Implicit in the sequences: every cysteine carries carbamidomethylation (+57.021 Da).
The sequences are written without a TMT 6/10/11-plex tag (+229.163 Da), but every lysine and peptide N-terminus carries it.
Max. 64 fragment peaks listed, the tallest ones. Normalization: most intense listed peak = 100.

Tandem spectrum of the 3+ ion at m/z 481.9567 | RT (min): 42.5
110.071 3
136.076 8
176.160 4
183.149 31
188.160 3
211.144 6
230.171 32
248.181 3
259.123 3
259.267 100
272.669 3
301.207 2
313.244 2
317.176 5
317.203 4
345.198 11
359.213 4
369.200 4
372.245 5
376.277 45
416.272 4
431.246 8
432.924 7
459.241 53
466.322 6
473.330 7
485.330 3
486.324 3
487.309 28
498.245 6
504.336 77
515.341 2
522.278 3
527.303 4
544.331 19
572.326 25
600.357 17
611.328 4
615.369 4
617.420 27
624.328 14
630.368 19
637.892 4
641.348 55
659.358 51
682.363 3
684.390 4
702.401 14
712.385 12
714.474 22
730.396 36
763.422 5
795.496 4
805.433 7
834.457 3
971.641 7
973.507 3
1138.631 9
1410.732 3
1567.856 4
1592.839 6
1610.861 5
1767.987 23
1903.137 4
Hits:
1. DNISAPIQK, probability 99%
Chemical formula: C58[13C]8H112N14[15N]2O19 | Calculated monoisotopic mass: 1442.8499 Da | Precursor mass error: -1.1 ppm | Bonds covered: 8 of 8 | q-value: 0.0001 | Protein: D-alanyl-D-alanine carboxypeptidase DacF (dacF, P38422) | Protein positions: 334-342 | Organism: Bacillus subtilis
Matched peaks: {"376.277": "y1 +K", "504.336": "y2 +Q", "617.420": "y3 +I", "714.474": "y4 +P", "345.198": "b1 +D", "459.241": "b2 +N", "572.326": "b3 +I", "659.358": "b4 +S", "730.396": "b5 +A", "486.324": "y2-H2O", "487.309": "y2-NH3", "641.348": "b4-H2O", "712.385": "b5-H2O", "317.203": "a1", "431.246": "a2", "544.331": "a3", "702.401": "a5", "183.149": "internal PI-CO", "211.144": "internal PI", "230.171": "intact tag"}
Probable second peptide in the scan: AAIDYAIEHGR [z=3] - y3 369.200, b2 372.245, b3 485.330, y4 498.245, b4 600.357, y5 611.328, y6 682.363, b5 763.422, b6 834.457

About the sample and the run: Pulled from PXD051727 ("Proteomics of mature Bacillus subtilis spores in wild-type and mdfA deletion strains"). Origin (species): Bacillus subtilis PY79. Experimental condition: strain: PY79; material: mature spores; extract: high pH reversed-phase peptide fraction; fraction: 4. Digestion of the proteins employed trypsin. The data come from Orbitrap Fusion.